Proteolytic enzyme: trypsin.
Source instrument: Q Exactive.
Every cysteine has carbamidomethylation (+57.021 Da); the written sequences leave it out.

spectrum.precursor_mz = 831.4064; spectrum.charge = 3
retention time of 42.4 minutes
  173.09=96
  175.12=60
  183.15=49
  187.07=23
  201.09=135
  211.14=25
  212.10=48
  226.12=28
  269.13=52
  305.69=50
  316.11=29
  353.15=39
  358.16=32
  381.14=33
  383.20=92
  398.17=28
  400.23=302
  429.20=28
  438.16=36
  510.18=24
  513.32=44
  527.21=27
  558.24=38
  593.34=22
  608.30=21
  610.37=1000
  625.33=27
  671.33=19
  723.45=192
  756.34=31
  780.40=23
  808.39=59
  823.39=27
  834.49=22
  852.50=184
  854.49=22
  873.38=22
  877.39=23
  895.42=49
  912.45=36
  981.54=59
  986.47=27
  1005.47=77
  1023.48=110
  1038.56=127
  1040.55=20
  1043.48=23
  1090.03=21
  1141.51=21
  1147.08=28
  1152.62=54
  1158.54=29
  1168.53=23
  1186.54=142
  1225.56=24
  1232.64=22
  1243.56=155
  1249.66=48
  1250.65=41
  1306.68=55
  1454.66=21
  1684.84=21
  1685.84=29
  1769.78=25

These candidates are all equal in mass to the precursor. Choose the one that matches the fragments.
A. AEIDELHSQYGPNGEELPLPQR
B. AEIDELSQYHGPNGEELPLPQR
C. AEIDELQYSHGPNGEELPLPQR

The answer is A, AEIDELHSQYGPNGEELPLPQR. The matched b and y ions number 26 for A, 23 for B and 23 for C.

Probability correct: 99%
Annotated peaks:
173.09,a2
175.12,y1
183.15,int(LP-CO)
187.07,int(GE)
201.09,b2
211.14,int(LP)
212.10,int(PN)
226.12,int(PQ)
269.13,int(GPN)
305.69,y5++
316.11,int(GEE)
358.16,int(EID)
383.20,y3-NH3
398.17,int(PNGE)
400.23,y3
429.20,b4
513.32,y4
527.21,int(PNGEE)
558.24,b5
593.34,y5-NH3
610.37,y5
625.33,y11++
671.33,b6
723.45,y6
756.34,b14++
780.40,a7
808.39,b7
834.49,y7-H2O
852.50,y7
895.42,b8
981.54,y8
1005.47,b9-H2O
1023.48,b9
1038.56,y9
1090.03,y19++
1158.54,a10
1168.53,b10-H2O
1186.54,b10
1225.56,b11-H2O
1232.64,y11-NH3
1243.56,b11
1249.66,y11
1306.68,y12
1454.66,b13
1684.84,y15
1685.84,y15 13C
1769.78,b16